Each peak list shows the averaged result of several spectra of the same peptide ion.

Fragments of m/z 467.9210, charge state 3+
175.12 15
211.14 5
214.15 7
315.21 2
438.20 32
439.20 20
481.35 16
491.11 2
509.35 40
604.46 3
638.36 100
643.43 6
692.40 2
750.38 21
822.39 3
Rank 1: RLPAAEIDPTYR (0.90)
Formula: C62H100N18O19
Theoretical neutral mass: 1400.7412 Da
Explained intensity: 81%
Backbone bonds with an ion: 5 of 11
Protein: Glycerol-3-phosphate transporter (glpT, P08194)
Peak assignments:
mz,ion
175.12,y1
439.20,y3
438.20,b4
509.35,b5
638.36,b6
481.35,a5

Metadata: Source species: Escherichia coli. Ion dissociation was performed by HCD. MS2 resolution: low (0.5 m/z tolerance).